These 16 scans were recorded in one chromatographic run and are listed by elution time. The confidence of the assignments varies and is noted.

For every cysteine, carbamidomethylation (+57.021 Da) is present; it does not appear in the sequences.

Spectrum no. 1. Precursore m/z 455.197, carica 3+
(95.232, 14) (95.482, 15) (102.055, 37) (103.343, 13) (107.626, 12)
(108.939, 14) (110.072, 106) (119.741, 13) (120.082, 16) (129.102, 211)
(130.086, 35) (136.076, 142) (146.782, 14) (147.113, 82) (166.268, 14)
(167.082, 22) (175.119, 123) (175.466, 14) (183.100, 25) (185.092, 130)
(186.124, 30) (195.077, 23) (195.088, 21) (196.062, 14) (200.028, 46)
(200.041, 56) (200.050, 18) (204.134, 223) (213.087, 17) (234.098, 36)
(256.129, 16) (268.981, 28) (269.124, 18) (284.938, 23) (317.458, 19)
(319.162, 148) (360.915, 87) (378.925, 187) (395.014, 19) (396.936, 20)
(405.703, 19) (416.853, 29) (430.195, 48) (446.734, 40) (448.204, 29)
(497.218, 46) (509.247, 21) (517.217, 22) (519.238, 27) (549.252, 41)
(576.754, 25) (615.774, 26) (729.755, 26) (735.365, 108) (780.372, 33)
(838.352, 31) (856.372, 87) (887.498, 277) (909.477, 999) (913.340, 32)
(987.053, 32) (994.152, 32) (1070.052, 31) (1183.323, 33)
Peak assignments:
| m/z | ion |
|---|---|
| 147.11 | y1+ |
| 204.13 | y2+ |
| 319.16 | y3+ |
| 448.20 | y4+ |
| 549.25 | y5+ |
| 856.37 | y8+ |
| 497.22 | y9++ |
| 416.85 | y12+++ |
| 213.09 | b2+ |
| 129.10 | y1-H2O+ |
| 130.09 | y1-NH3+ |
| 186.12 | y2-H2O+ |
| 430.20 | y4-H2O+ |
| 838.35 | y8-H2O+ |
| 615.77 | y12-H2O++ |
| 195.08 | b2-H2O+ |
| 185.09 | a2+ |
| 256.13 | PGT internal |
| 102.06 | E immonium |
| 110.07 | H immonium |
| 136.08 | Y immonium |
ID: DPGTHGSYTEN[+0.9840]GK, 0.99
Mods: deamidation on N11; Elemental formula: C56H82N16O24; Bond coverage: 9 of 12; Order not shown by the fragments: G3-T4, G6-Y8

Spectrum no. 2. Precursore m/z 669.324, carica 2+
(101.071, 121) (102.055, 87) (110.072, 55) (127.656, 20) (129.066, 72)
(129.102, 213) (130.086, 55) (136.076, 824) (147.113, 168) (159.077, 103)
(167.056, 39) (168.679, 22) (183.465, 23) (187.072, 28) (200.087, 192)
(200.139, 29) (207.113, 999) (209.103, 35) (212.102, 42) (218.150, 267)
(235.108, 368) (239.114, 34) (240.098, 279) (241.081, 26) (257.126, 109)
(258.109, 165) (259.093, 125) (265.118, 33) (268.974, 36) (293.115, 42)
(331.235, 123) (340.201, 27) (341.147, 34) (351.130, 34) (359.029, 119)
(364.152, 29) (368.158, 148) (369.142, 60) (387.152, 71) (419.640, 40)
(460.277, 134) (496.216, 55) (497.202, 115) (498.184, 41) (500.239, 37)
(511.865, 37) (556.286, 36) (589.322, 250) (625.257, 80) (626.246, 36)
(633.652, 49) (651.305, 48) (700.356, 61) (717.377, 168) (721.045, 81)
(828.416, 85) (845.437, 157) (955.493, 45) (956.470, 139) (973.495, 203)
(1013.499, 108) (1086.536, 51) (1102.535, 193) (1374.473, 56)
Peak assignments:
| m/z | ion |
|---|---|
| 147.11 | y1+ |
| 218.15 | y2+ |
| 331.24 | y3+ |
| 460.28 | y4+ |
| 589.32 | y5+ |
| 717.38 | y6+ |
| 845.44 | y7+ |
| 973.50 | y8+ |
| 1102.54 | y9+ |
| 235.11 | b2+ |
| 364.15 | b3+ |
| 129.10 | y1-H2O+ |
| 130.09 | y1-NH3+ |
| 200.14 | y2-H2O+ |
| 700.36 | y6-NH3+ |
| 828.42 | y7-NH3+ |
| 955.49 | y8-H2O+ |
| 956.47 | y8-NH3+ |
| 207.11 | a2+ |
| 240.10 | EQ-H2O internal |
| 241.08 | EE-H2O internal |
| 257.13 | QQ internal |
| 258.11 | EQ internal |
| 259.09 | EE internal |
| 265.12 | YE-CO internal |
| 293.12 | YE internal |
| 369.14 | QEE-H2O internal |
| 387.15 | QEE internal |
| 500.24 | QEEI internal |
| 101.07 | Q immonium |
| 102.06 | E immonium |
| 136.08 | Y immonium |
ID: AYEQQQEEIAK with an M+1 precursor, 0.99
Mods: none; Elemental formula: C57H89N15O22; Bond coverage: 9 of 10; Order not shown by the fragments: A1-Y2

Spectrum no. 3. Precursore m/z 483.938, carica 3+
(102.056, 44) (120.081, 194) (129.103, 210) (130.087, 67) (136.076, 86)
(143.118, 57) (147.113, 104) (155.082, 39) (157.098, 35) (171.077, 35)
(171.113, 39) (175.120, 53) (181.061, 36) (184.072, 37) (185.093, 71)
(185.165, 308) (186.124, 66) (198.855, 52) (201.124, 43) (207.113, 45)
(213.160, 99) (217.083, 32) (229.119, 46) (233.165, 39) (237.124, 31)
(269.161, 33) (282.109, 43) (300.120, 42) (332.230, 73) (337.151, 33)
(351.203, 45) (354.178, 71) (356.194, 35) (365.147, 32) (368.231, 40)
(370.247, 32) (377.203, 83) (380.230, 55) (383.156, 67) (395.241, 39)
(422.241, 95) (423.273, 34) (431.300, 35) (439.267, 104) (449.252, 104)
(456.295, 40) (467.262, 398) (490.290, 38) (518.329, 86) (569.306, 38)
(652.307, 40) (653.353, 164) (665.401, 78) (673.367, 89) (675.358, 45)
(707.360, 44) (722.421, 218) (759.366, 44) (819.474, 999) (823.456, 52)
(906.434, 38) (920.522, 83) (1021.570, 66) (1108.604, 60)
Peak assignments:
| m/z | ion |
|---|---|
| 147.11 | y1+ |
| 332.23 | y3+ |
| 431.30 | y4+ |
| 518.33 | y5+ |
| 665.40 | y6+ |
| 722.42 | y7+ |
| 819.47 | y8+ |
| 920.52 | y9+ |
| 1021.57 | y10+ |
| 1108.60 | y11+ |
| 213.16 | b2+ |
| 129.10 | y1-H2O+ |
| 130.09 | y1-NH3+ |
| 185.17 | a2+ |
| 155.08 | PG internal |
| 157.10 | VG internal |
| 186.12 | GK internal |
| 201.12 | VE-CO internal |
| 217.08 | ES internal |
| 229.12 | VE internal |
| 102.06 | E immonium |
| 120.08 | F immonium |
ID: IVESTTPGFSVGKK, 0.99
Mods: none; Elemental formula: C65H108N16O21; Bond coverage: 11 of 13; Peptide ends: one end was not made by the enzyme; Order not shown by the fragments: I1-V2, G12-K13

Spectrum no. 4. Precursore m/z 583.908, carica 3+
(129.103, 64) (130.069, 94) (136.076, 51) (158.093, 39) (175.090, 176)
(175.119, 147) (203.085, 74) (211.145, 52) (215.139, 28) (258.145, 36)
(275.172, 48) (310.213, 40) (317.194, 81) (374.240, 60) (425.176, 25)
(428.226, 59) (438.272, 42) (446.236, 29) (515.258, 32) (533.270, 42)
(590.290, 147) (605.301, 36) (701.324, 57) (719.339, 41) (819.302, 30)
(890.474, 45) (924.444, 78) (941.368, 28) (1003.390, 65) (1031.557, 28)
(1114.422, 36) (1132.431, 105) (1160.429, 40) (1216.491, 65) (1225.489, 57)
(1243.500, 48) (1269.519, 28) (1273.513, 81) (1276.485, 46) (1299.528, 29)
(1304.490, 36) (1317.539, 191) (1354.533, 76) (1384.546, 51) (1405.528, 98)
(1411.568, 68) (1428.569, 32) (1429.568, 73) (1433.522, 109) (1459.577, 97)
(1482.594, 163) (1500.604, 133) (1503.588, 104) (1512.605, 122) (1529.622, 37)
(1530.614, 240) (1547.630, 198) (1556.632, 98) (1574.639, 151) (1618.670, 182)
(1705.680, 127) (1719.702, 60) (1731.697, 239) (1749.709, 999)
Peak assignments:
| m/z | ion |
|---|---|
| 175.12 | y1+ |
| 317.19 | y3+ |
| 446.24 | y4+ |
| 533.27 | y5+ |
| 590.29 | y6+ |
| 941.37 | y9+ |
| 1216.49 | y12+ |
| 1317.54 | y13+ |
| 1547.63 | y15+ |
| 1618.67 | y16+ |
| 203.09 | b2+ |
| 1160.43 | b11+ |
| 1304.49 | b13+ |
| 1433.52 | b14+ |
| 158.09 | y1-NH3+ |
| 428.23 | y4-H2O+ |
| 515.26 | y5-H2O+ |
| 1299.53 | y13-H2O+ |
| 1428.57 | y14-H2O+ |
| 1429.57 | y14-NH3+ |
| 1529.62 | y15-H2O+ |
| 1530.61 | y15-NH3+ |
| 175.09 | a2+ |
| 1132.43 | a11+ |
| 1276.49 | a13+ |
| 1405.53 | a14+ |
| 1749.71 | prec+ |
ID: MATETGFAPSEGSEAAR, carrying a calcium ion in place of two protons (+37.947 Da) at an undetermined site, 0.90

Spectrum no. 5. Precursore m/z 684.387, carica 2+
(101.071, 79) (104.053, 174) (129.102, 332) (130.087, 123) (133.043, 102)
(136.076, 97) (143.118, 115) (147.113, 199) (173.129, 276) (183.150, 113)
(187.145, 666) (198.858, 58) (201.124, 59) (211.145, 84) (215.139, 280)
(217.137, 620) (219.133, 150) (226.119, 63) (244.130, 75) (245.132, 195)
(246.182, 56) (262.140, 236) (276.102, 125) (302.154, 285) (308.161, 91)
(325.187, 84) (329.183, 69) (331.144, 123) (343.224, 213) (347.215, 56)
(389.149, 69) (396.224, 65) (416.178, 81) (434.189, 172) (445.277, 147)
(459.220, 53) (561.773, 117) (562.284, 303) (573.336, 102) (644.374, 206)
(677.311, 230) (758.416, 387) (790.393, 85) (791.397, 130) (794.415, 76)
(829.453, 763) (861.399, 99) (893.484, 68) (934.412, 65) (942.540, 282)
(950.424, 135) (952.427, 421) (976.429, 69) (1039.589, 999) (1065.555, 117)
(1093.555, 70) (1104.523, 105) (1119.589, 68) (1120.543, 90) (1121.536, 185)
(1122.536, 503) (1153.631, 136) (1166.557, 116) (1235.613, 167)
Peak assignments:
| m/z | ion |
|---|---|
| 147.11 | y1+ |
| 246.18 | y2+ |
| 445.28 | y4+ |
| 573.34 | y5+ |
| 644.37 | y6+ |
| 758.42 | y7+ |
| 829.45 | y8+ |
| 942.54 | y9+ |
| 1039.59 | y10+ |
| 1153.63 | y11+ |
| 215.14 | b2+ |
| 329.18 | b3+ |
| 129.10 | y1-H2O+ |
| 130.09 | y1-NH3+ |
| 187.15 | a2+ |
| 325.19 | LNP internal |
| 396.22 | NPLA internal |
| 101.07 | Q immonium |
ID: TLNPLANAQAQVK, 0.99
Mods: none; Elemental formula: C59H102N18O19; Bond coverage: 10 of 12; Peptide ends: one end was not made by the enzyme; Order not shown by the fragments: T1-L2, A10-Q11

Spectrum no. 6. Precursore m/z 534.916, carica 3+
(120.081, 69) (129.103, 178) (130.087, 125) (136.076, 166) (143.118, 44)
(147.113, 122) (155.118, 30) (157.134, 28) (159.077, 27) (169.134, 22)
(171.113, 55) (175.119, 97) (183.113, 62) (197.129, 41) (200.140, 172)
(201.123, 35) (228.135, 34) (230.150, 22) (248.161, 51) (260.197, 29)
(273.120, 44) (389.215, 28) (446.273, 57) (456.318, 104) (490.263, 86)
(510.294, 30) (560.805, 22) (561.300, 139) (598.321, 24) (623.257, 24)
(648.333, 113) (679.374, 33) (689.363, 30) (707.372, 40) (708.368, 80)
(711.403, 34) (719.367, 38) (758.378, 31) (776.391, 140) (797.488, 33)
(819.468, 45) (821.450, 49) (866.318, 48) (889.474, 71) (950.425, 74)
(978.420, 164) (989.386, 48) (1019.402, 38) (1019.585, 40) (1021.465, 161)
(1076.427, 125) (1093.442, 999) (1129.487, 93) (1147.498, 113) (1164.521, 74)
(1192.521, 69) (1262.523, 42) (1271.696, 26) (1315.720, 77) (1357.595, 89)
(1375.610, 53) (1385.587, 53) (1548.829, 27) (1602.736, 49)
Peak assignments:
| m/z | ion |
|---|---|
| 147.11 | y1+ |
| 248.16 | y2+ |
| 510.29 | y4+ |
| 1262.52 | y11+ |
| 1375.61 | y12+ |
| 228.14 | b2+ |
| 978.42 | b9+ |
| 1093.44 | b10+ |
| 1192.52 | b11+ |
| 129.10 | y1-H2O+ |
| 130.09 | y1-NH3+ |
| 230.15 | y2-H2O+ |
| 623.26 | y11-NH3++ |
| 1357.60 | y12-H2O+ |
| 1076.43 | b10-NH3+ |
| 200.14 | a2+ |
| 950.43 | a9+ |
| 1164.52 | a11+ |
| 1602.74 | prec+ |
| 143.12 | GL-CO internal |
| 171.11 | GL internal |
| 136.08 | Y immonium |
ID: NLLDGLQGEDVYTK plus a calcium ion in place of two protons (+37.947 Da), site not determined, 0.90

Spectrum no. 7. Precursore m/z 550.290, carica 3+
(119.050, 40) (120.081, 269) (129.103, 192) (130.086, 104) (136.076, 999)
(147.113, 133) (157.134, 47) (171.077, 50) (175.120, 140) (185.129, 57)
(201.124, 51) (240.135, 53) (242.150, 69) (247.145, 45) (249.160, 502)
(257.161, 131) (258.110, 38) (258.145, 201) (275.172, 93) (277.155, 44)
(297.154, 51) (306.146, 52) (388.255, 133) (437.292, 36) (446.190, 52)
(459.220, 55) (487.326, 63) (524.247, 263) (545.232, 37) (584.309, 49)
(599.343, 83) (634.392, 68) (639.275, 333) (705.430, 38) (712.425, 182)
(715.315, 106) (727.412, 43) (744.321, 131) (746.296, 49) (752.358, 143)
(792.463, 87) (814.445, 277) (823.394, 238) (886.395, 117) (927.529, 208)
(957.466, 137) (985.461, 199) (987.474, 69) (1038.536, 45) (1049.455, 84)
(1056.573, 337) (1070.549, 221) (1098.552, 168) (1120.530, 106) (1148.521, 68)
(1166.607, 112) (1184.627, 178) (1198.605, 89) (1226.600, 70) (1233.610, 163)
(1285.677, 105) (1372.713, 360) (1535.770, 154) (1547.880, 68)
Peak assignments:
| m/z | ion |
|---|---|
| 147.11 | y1+ |
| 275.17 | y2+ |
| 388.26 | y3+ |
| 487.33 | y4+ |
| 634.39 | y5+ |
| 705.43 | y6+ |
| 792.46 | y7+ |
| 1056.57 | y9+ |
| 1184.63 | y10+ |
| 1285.68 | y11+ |
| 1372.71 | y12+ |
| 1535.77 | y13+ |
| 277.16 | b2+ |
| 744.32 | b6+ |
| 129.10 | y1-H2O+ |
| 130.09 | y1-NH3+ |
| 257.16 | y2-H2O+ |
| 258.15 | y2-NH3+ |
| 584.31 | y10-NH3++ |
| 249.16 | a2+ |
| 201.12 | IS internal |
| 242.15 | LQ internal |
| 247.15 | FV internal |
| 306.15 | SAF internal |
| 120.08 | F immonium |
| 136.08 | Y immonium |
ID: LYSTQEISAFVLQK, carrying a sodium ion in place of a proton (+21.982 Da) at an undetermined site, 0.90

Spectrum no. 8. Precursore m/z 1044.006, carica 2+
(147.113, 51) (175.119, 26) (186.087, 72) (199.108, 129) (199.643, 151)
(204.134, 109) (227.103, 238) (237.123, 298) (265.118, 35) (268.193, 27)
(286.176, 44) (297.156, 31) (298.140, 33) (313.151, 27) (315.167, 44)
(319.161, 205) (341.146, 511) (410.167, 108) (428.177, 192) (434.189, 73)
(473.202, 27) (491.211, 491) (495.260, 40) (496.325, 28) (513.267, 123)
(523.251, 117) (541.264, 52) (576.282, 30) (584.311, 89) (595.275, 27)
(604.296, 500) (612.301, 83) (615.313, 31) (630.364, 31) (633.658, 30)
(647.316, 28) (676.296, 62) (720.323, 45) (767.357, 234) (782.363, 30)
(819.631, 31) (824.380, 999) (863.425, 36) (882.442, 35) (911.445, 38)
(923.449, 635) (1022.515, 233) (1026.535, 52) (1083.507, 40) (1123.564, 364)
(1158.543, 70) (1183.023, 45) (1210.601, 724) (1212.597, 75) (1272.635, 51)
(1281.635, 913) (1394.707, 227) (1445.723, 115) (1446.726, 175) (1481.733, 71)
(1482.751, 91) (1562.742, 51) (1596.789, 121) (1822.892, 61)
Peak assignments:
| m/z | ion |
|---|---|
| 147.11 | y1+ |
| 204.13 | y2+ |
| 319.16 | y3+ |
| 434.19 | y4+ |
| 604.30 | y6+ |
| 767.36 | y7+ |
| 824.38 | y8+ |
| 923.45 | y9+ |
| 1022.52 | y10+ |
| 1123.56 | y11+ |
| 1210.60 | y12+ |
| 1281.64 | y13+ |
| 1394.71 | y14+ |
| 1481.73 | y15+ |
| 911.45 | y18++ |
| 265.12 | b2+ |
| 491.21 | b4+ |
| 473.20 | b4-H2O+ |
| 237.12 | a2+ |
| 199.11 | PE-CO internal |
| 227.10 | PE internal |
| 297.16 | NSL-H2O internal |
| 315.17 | NSL internal |
| 341.15 | PEN internal |
| 428.18 | PENS internal |
| 541.26 | PENSL internal |
| 612.30 | PENSLA internal |
ID: TYPENSLASTVVGYLGDDGK with an M+1 precursor, 0.90; TYPEN[+0.9840]SLASTVVGYLGDDGK, 0.10
A deamidated peptide is hard to tell from a heavier isotope of the unmodified one.
Mods: none; Elemental formula: C91H140N22O34; Bond coverage: 16 of 19; Order not shown by the fragments: T1-Y2, P3-E4, L15-G16

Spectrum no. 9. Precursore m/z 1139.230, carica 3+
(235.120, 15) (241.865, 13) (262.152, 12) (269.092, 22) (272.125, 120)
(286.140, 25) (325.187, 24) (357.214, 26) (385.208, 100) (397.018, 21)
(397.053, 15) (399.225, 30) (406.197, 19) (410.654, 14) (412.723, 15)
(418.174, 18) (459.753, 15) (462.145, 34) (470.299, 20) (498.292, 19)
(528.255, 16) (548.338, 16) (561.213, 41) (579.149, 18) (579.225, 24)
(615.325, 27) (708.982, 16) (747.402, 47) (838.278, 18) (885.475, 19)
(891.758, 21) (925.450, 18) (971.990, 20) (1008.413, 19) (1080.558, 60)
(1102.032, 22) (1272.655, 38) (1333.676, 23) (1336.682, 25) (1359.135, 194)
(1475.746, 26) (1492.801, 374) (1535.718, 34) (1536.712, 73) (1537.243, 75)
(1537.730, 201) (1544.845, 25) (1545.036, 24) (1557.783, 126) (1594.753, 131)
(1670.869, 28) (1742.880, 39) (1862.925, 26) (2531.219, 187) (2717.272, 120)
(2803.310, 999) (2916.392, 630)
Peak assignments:
| m/z | ion |
|---|---|
| 747.40 | y12++ |
| 2531.22 | y21+ |
| 2717.27 | y23+ |
| 1359.14 | y23++ |
| 1537.24 | y27++ |
| 1594.75 | y28++ |
| 399.23 | b4+ |
| 498.29 | b5+ |
| 470.30 | a5+ |
ID: LIDGVISGESLEEESFTDGLLEYPQ[+0.9840]YTRPR with an M+1 precursor, 0.60

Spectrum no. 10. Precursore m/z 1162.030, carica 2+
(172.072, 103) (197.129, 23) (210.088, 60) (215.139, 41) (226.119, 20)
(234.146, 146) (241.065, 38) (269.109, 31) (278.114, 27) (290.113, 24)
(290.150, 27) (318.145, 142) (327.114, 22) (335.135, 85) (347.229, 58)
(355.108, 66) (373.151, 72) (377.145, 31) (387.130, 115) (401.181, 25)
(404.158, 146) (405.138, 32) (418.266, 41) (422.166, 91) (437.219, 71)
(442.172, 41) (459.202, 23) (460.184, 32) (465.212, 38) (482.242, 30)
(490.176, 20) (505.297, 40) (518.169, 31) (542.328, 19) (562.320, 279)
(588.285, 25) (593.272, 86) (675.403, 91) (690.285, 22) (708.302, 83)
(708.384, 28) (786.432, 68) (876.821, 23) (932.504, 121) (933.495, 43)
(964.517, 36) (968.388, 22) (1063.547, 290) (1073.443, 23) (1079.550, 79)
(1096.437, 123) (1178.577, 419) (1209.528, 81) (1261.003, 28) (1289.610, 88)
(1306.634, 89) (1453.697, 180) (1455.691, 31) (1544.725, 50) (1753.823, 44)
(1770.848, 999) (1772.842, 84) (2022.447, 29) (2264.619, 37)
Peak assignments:
| m/z | ion |
|---|---|
| 234.15 | y2+ |
| 347.23 | y3+ |
| 418.27 | y4+ |
| 505.30 | y5+ |
| 562.32 | y6+ |
| 675.40 | y7+ |
| 932.50 | y9+ |
| 1063.55 | y10+ |
| 1178.58 | y11+ |
| 1306.63 | y12+ |
| 1453.70 | y13+ |
| 1770.85 | y16+ |
| 172.07 | b2+ |
| 335.14 | b3+ |
| 422.17 | b4+ |
| 786.43 | y8-NH3+ |
| 1289.61 | y12-NH3+ |
| 1753.82 | y16-NH3+ |
| 404.16 | b4-H2O+ |
| 405.14 | b4-NH3+ |
| 278.11 | NY internal |
| 318.15 | PGY internal |
| 465.21 | PGYF internal |
| 593.27 | PGYFQ internal |
| 708.30 | PGYFQN[+0.9840] internal |
ID: GNYSMPGYFQN[+0.9840]MEQIGSALSK, 0.99
Mods: deamidation on N11; Elemental formula: C101H151N25O34S2; Bond coverage: 15 of 20; Order not shown by the fragments: G1-N2, P6-Y8, E13-Q14, S20-K21

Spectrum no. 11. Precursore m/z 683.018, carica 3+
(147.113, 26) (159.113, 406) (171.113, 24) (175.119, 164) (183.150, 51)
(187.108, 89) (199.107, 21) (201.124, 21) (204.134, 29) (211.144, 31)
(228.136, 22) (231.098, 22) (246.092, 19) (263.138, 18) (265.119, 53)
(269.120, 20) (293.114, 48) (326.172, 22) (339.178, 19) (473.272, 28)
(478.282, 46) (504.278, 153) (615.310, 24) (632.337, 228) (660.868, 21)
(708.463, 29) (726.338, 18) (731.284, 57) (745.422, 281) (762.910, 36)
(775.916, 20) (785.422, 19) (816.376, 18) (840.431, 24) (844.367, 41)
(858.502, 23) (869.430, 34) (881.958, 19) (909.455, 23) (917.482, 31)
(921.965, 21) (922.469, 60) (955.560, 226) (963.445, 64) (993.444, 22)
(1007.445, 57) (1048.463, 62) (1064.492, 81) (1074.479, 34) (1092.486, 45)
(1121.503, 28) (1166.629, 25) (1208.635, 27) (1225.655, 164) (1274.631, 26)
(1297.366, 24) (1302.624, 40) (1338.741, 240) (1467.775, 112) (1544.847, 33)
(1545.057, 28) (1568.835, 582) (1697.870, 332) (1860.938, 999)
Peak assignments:
| m/z | ion |
|---|---|
| 175.12 | y1+ |
| 504.28 | y4+ |
| 632.34 | y5+ |
| 745.42 | y6+ |
| 858.50 | y7+ |
| 955.56 | y8+ |
| 478.28 | y8++ |
| 1467.78 | y12+ |
| 1568.84 | y13+ |
| 1697.87 | y14+ |
| 1860.94 | y15+ |
| 187.11 | b2+ |
| 731.28 | b6+ |
| 844.37 | b7+ |
| 1092.49 | b9+ |
| 1302.62 | b11+ |
| 615.31 | y5-NH3+ |
| 775.92 | y13-H2O++ |
| 840.43 | y14-H2O++ |
| 921.97 | y15-H2O++ |
| 1074.48 | b9-H2O+ |
| 159.11 | a2+ |
| 816.38 | a7+ |
| 1064.49 | a9+ |
| 1274.63 | a11+ |
| 171.11 | TP-CO internal |
| 183.15 | PL-CO internal |
| 199.11 | TP internal |
| 201.12 | TV internal |
| 211.14 | PL internal |
| 231.10 | ET internal |
| 263.14 | VY internal |
| 265.12 | YE-CO internal |
| 293.11 | YE internal |
ID: SVYETEIFTPLIQTVER, carrying a sodium ion in place of a proton (+21.982 Da) at an undetermined site, 0.90

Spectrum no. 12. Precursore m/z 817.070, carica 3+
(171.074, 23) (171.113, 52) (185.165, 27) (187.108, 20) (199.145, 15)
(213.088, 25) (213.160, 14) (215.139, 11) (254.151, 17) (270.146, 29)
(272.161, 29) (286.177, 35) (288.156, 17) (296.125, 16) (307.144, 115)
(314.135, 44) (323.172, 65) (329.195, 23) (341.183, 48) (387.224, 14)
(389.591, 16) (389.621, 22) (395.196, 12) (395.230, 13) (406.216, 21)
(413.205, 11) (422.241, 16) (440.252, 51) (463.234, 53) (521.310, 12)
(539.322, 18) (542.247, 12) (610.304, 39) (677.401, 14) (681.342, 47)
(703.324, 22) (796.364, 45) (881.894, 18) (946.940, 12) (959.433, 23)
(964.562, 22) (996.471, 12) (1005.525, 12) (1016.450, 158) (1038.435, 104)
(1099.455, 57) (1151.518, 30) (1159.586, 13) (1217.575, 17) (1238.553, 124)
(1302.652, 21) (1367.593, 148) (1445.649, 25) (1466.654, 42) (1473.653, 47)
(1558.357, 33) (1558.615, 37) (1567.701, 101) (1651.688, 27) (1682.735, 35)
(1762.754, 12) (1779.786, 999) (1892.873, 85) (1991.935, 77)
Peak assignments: none
ID: no peptide assigned

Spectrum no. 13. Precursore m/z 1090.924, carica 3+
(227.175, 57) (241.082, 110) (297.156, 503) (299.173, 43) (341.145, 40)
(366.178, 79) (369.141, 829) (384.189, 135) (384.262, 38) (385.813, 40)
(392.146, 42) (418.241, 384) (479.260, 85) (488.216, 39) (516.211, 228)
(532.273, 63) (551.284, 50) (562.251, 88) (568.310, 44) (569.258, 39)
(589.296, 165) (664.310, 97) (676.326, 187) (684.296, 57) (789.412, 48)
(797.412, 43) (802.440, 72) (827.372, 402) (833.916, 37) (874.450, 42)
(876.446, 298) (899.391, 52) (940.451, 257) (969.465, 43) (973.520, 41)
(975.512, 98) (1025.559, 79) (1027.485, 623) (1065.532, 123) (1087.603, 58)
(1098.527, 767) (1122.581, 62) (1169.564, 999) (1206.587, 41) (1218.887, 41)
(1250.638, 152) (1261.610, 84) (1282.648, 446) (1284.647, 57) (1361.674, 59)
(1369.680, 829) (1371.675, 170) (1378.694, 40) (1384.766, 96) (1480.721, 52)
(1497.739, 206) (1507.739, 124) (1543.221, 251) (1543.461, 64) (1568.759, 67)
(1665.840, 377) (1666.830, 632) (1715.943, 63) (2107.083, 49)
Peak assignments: none
ID: no reliable match

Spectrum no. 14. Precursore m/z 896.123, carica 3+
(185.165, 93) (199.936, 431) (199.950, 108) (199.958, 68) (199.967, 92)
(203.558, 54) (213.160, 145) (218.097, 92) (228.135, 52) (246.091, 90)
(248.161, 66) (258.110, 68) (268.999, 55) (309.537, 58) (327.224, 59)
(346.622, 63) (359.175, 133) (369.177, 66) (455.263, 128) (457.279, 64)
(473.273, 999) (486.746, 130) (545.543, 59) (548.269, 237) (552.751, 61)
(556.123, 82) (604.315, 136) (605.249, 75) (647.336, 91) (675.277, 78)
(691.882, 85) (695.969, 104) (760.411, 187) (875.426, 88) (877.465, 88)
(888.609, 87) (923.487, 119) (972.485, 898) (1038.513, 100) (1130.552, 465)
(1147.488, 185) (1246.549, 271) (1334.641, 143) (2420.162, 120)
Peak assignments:
| m/z | ion |
|---|---|
| 548.27 | y5+ |
| 647.34 | y6+ |
| 923.49 | y8+ |
| 1038.51 | y9+ |
| 213.16 | b2+ |
| 185.17 | a2+ |
ID: VIVAM[+15.9949]GSITETAEETVDYLVSQGEK with an M+1 precursor, 0.90
Mods: oxidation on M5; Elemental formula: C115H189N27O44S; Bond coverage: 5 of 24; Order not shown by the fragments: V1-I2, V3-V16, Y18-L19, S21-K25

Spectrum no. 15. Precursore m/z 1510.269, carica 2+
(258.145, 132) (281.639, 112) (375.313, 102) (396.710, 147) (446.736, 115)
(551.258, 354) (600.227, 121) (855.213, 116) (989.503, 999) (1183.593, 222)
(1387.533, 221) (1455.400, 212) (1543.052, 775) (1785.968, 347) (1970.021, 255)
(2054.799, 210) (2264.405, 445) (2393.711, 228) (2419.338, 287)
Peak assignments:
| m/z | ion |
|---|---|
| 551.26 | y4+ |
| 989.50 | y8+ |
| 1970.02 | y17+ |
| 258.15 | b2+ |
ID: EKQEAIDYANANLLNDILPILDNFDR with an M+2 precursor, 0.55

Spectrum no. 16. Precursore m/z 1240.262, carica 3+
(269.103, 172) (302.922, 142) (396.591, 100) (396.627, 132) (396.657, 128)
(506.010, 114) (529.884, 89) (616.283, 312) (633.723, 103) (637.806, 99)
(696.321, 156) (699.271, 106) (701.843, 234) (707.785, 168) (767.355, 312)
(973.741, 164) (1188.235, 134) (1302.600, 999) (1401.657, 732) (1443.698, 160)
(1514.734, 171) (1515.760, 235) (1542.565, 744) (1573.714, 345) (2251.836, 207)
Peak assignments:
| m/z | ion |
|---|---|
| 696.32 | y6+ |
| 767.36 | y7+ |
| 1573.71 | y14+ |
| 616.28 | b11++ |
| 1302.60 | b12+ |
| 1401.66 | b13+ |
| 1514.73 | b14+ |
ID: HNALHQMNDLGAVITNVESVMFDLNSVAGTDEFK with an M+2 precursor, 0.40; HNALHQMNDLGAVITN[+0.9840]VESVMFDLNSVAGTDEFK with an M+1 precursor, 0.15
A deamidated peptide is hard to tell from a heavier isotope of the unmodified one.

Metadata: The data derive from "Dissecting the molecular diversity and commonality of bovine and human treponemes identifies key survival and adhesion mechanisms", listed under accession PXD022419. Recorded for this sample: organism: Treponema phagedenis; material: cell pellet. Proteins were subjected to digestion with trypsin. The spectra were recorded on Q Exactive.